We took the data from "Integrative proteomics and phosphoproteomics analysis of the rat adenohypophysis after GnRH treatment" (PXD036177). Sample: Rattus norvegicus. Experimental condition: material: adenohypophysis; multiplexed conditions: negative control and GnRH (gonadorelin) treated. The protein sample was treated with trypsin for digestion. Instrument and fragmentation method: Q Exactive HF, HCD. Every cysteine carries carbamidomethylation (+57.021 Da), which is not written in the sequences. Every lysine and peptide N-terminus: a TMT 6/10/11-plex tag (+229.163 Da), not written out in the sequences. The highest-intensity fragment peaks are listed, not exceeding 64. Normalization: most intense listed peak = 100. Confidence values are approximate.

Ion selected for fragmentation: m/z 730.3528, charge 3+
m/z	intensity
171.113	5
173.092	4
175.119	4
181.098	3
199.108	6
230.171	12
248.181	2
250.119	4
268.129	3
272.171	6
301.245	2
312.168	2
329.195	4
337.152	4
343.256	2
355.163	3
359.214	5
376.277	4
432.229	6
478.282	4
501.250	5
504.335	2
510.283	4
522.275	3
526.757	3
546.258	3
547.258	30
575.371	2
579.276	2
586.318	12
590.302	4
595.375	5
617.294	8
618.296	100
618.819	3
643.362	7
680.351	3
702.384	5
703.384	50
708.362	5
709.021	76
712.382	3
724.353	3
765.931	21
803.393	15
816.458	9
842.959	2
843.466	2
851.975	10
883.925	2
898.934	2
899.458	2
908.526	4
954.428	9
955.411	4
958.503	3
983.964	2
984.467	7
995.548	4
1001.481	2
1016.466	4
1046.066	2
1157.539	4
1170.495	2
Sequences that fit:
  EYWMDSEGEM[Oxidation]KPGR: high, 90%
Error: +1.4 ppm; Source protein: Activated RNA polymerase II transcriptional coactivator p15 (Sub1, Q63396); Species: Rattus norvegicus
Interpreted peaks:
709.021,prec-CH4SO+++
230.171,tag ion
816.458,y5-NH3
954.428,b5
359.214,b1
708.362,b3
329.195,y3
478.282,y7-CH4SO++
175.119,y1
510.283,y7++
680.351,a3
724.353,prec-H2O+++
522.275,b2
312.168,y3-NH3
1170.495,b7